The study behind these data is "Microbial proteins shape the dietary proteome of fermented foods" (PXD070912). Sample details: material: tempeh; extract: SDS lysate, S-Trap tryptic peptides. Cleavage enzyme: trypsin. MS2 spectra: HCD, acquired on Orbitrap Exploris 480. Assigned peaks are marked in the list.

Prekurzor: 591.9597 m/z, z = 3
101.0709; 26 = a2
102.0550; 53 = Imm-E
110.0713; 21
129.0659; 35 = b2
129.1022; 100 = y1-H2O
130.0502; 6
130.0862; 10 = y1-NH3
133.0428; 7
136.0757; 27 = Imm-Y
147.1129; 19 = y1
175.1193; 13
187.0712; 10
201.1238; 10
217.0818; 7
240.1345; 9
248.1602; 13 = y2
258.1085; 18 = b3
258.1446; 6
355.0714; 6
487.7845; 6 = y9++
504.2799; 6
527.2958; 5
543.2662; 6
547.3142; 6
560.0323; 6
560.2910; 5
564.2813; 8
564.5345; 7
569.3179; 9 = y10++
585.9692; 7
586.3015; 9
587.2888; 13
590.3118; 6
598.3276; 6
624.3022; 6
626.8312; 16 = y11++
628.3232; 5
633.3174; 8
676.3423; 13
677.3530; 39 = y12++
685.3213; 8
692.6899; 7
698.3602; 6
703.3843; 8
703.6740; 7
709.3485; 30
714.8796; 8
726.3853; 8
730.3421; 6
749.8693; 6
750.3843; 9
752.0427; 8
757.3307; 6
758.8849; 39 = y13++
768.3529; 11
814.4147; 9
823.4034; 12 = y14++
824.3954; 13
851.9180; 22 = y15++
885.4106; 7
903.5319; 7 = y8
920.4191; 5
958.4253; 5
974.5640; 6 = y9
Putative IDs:
- AGEYTDYAAQKAKETK, almost certain, 99%
Mods: none; Chemical formula: C77H120N20O28; Calculated mass: 1772.8581 Da; Precursor error: -0.5 ppm; Explained intensity: 54%; Backbone bonds with an ion: 10 of 15; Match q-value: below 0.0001